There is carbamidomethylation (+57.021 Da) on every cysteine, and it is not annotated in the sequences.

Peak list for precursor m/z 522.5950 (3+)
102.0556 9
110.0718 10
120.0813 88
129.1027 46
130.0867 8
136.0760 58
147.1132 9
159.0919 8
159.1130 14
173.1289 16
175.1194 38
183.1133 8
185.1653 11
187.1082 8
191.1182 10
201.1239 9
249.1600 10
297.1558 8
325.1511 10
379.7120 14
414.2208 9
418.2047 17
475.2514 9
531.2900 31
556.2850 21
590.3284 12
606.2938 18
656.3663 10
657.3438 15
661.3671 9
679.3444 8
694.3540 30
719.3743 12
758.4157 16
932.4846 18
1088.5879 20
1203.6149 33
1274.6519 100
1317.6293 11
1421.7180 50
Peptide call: GSFADRPGVEEFVR
Posterior probability: 99%
Calculated monoisotopic mass: 1564.7634 Da
Share of listed intensity explained: 43%
Backbone bonds with an ion: 7 of 13
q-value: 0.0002
Organism: Trypanosoma brucei
Annotated peaks:
* 102.0556 = Imm-E
* 120.0813 = Imm-F
* 175.1194 = y1+
* 679.3444 = y5+
* 932.4846 = y8+
* 1088.5879 = y9+
* 1203.6149 = y10+
* 1274.6519 = y11+
* 1421.7180 = y12+

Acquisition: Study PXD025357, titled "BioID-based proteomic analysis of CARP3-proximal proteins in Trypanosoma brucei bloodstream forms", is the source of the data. Sampled organism(s): Trypanosoma brucei. Sample conditions: material: cells; time: bloodstream form. Proteins were digested with trypsin. Tandem mass spectra were obtained on Q Exactive. Peaks come from MaxQuant's processed lists, in which most multiply charged fragments are given as 1+.